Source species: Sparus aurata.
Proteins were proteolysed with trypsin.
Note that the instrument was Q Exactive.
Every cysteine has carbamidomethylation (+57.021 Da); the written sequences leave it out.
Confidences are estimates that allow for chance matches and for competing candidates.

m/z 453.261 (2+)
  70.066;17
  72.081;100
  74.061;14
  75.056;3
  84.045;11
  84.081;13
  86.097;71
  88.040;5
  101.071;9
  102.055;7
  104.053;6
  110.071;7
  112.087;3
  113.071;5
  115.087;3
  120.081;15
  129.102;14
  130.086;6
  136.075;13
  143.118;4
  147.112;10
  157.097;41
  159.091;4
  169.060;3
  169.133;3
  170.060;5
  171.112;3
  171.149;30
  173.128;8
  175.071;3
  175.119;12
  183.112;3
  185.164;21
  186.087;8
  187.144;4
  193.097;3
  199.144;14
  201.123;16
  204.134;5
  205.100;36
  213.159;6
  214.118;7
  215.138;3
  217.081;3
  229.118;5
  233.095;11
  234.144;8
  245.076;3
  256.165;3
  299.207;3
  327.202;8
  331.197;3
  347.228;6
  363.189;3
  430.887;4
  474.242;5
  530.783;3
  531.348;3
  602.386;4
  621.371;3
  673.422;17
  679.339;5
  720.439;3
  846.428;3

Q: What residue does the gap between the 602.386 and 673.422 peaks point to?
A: A difference of 71.036 is observed; it matches alanine (A), residue mass 71.037.

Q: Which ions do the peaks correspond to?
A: {"147.112": "y1+", "234.144": "y2+", "347.228": "y3+", "531.348": "y5+", "602.386": "y6+", "673.422": "y7+", "233.095": "b2+", "129.102": "y1-H2O+", "130.086": "y1-NH3+", "74.061": "a1+", "205.100": "a2+", "214.118": "internal-AAA", "256.165": "internal-AAL", "327.202": "internal-AAAL", "84.081": "immonium K-NH3", "86.097": "immonium L/I", "104.053": "immonium M"}

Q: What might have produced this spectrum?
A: TMAAALLSK
Confidence: very strong, 99%

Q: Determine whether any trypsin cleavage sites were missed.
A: Zero.

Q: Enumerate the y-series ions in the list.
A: y1, y2, y3, y5, y6 and y7.